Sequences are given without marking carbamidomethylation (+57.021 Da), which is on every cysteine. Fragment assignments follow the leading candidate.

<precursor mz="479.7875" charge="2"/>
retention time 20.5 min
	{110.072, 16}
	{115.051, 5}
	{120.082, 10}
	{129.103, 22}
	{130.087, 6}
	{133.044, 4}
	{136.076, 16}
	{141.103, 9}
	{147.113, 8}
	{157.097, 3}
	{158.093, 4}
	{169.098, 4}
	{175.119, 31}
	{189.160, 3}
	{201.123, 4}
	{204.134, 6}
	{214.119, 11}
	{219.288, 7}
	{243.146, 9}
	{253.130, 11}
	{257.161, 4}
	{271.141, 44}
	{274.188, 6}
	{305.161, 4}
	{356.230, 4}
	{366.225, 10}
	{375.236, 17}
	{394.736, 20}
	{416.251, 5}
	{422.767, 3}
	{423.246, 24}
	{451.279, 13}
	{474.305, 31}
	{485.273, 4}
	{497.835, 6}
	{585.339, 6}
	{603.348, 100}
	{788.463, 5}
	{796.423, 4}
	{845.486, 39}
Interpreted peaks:
175.119: y_1
274.188: y_2
375.236: y_3
474.305: y_4
603.348: y_5
845.486: y_6
423.246: y_6^2
356.230: b_2
485.273: b_3
158.093: y_1-NH3
257.161: y_2-NH3
585.339: y_5-H2O
201.123: int VT
Suggested sequence: IK[GG]EVTVR
Posterior probability: 99%
PTMs: a diglycine remnant of ubiquitin on K2
Calculated monoisotopic mass: 957.5607 Da
Explained intensity: 51%
Bond coverage: 6 of 6
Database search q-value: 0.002
Protein: Centrosomal protein of 131 kDa (CEP131, Q9UPN4)
Taxon: Homo sapiens
Stretches of unproven order: none

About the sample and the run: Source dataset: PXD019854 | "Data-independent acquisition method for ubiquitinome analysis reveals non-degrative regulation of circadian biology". Source organism: Homo sapiens. Cleaved with trypsin. MS/MS on Q Exactive, fragmentation by HCD.